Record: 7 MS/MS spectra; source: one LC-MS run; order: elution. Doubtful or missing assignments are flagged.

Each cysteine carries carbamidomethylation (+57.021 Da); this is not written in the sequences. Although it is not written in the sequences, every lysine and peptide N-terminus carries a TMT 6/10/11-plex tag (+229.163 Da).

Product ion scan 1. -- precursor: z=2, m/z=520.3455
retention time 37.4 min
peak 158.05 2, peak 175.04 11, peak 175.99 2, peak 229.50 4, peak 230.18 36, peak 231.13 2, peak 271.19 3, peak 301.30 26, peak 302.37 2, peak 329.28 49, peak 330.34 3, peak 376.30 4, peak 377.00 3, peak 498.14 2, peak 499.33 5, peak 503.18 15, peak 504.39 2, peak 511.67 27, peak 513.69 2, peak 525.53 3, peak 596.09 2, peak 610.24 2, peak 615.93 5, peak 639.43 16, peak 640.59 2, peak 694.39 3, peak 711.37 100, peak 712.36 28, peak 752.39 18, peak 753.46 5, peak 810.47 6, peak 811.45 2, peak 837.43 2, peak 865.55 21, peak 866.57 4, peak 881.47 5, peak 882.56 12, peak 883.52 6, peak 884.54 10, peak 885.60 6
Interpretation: VPVNLLR (80%)
Peak identities:
711.37  y6
329.28  b1
712.36  y6 isotope
301.30  a1
865.55  b6
752.39  b5
639.43  b4
175.04  y1
753.46  b5 isotope
866.57  b6 isotope
271.19  y2-NH3
694.39  y6-NH3
158.05  y1-NH3
640.59  b4 isotope

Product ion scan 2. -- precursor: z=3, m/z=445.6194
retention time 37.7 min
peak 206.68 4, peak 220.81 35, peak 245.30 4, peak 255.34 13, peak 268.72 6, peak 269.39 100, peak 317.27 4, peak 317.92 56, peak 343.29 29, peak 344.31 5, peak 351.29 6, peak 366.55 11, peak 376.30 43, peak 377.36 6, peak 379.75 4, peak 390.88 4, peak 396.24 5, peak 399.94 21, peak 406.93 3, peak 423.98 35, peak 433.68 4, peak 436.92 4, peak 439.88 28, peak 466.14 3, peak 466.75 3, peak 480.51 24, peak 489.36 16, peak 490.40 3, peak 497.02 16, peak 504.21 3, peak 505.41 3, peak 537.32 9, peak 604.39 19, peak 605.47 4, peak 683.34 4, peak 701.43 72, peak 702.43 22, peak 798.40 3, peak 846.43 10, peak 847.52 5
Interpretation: LPPPPDIK (99%)
Modifications: only the fixed ones
Calculated monoisotopic mass: 1333.8375 Da
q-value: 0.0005
Residues the ladder does not order: none
Peak identities:
269.39  b3++
701.43  y4
317.92  b4++
376.30  y1
423.98  b6++
220.81  b2++
343.29  b1
480.51  b7++
702.43  y4 isotope
399.94  y5++
604.39  y3
489.36  y2
497.02  y7++
366.55  b5++
846.43  b6
537.32  b3
351.29  y4++
377.36  y1 isotope
847.52  b6 isotope
605.47  y3 isotope
390.88  y5-H2O++
245.30  y2++
490.40  y2 isotope
798.40  y5

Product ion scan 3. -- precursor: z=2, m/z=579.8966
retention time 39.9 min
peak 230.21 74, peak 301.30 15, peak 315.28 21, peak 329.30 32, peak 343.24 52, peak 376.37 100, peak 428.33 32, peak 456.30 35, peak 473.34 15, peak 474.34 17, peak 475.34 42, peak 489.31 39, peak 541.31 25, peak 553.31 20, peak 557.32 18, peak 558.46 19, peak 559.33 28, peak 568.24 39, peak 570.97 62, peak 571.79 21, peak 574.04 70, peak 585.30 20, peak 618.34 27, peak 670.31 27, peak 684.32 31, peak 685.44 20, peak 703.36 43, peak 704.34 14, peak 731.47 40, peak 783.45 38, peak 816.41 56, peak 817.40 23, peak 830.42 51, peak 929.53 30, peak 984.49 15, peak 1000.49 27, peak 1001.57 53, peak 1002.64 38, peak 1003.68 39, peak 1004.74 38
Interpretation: no confident match

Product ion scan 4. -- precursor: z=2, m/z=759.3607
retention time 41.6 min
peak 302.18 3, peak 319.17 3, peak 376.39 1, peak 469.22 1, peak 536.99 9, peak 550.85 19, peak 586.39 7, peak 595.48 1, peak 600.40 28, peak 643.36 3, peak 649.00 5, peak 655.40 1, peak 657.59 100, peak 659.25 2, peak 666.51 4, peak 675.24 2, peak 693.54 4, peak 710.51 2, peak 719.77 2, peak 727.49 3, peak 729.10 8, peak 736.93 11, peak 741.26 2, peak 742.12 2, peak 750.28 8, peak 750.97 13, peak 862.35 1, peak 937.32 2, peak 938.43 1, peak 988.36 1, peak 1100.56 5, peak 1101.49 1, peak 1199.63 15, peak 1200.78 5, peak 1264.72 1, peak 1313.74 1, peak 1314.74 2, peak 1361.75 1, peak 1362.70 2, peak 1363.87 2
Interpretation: none found

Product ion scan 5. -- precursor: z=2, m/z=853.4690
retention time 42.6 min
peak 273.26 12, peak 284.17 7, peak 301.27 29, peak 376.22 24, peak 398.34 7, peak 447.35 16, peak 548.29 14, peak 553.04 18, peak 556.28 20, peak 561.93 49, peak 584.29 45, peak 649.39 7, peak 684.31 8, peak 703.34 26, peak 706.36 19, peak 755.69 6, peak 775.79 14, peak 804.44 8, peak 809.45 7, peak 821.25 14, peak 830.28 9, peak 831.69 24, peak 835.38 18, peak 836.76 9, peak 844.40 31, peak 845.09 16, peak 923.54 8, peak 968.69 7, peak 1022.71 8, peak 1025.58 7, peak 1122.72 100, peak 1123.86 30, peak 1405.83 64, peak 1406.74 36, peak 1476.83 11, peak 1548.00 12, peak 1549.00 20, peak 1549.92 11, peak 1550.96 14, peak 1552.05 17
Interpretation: APWPGDFGTTAK (98%)
Modifications: only the fixed ones
Calculated monoisotopic mass: 1704.9241 Da
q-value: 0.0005
Residues the ladder does not order: D6-F7
Peak identities:
1122.72  y9
1405.83  y11
561.93  y9++
584.29  b3
1406.74  y11 isotope
844.40  p-H2O++
1123.86  y9 isotope
301.27  b1
703.34  y11++
376.22  y1
556.28  a3
706.36  y5
835.38  b6-H2O
553.04  y9-H2O++
447.35  y2
548.29  y3
273.26  a1
968.69  y7
1025.58  y8
398.34  b2
649.39  y4

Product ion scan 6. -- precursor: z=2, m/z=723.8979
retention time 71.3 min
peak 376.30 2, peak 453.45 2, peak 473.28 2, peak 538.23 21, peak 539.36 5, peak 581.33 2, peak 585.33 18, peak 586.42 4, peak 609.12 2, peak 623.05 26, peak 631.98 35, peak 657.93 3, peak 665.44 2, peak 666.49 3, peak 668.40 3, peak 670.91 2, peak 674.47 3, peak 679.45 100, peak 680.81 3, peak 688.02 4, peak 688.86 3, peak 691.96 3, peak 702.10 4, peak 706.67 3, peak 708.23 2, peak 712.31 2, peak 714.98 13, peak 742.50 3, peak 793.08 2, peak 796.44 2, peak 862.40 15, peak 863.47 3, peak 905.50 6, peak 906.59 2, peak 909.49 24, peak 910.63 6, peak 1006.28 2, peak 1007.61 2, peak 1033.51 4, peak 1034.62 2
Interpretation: no confident match

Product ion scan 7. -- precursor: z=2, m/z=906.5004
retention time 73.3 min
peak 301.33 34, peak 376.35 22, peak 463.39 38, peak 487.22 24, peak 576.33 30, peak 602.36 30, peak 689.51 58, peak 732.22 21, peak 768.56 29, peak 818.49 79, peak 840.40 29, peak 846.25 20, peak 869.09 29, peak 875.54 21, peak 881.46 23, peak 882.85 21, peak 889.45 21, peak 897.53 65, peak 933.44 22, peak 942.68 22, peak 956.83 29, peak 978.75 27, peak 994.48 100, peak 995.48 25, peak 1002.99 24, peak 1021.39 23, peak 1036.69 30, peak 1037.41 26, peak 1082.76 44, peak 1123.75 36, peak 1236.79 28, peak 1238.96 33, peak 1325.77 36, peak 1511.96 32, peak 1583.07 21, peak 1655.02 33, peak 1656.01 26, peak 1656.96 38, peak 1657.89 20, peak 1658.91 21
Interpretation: AWSGTFDELLSK (99%)
Modifications: only the fixed ones
Calculated monoisotopic mass: 1810.9871 Da
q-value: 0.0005
Residues the ladder does not order: G4-T5
Peak identities:
994.48  b7
818.49  y5
897.53  p-H2O++
689.51  y4
463.39  y2
1123.75  b8
1325.77  y10
301.33  b1
1238.96  y9
1511.96  y11
576.33  y3
1236.79  b9
995.48  b7 isotope
487.22  b2
376.35  y1
933.44  y6
732.22  b5

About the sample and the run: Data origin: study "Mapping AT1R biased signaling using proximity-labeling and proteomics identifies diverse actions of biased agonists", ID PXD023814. Organism(s): Homo sapiens. Experimental condition: material: cells (streptavidin-enriched proximity-labeled proteins); genotype: doxycycline-inducible AT1R-APEX overexpression; extract: biotin-streptavidin enrichment; method: TMT multiplexed labeling, Orbitrap. The peptides come from proteins digested with trypsin. Dissociation method: CID. The fragment scans are low resolution (about ±0.5 m/z).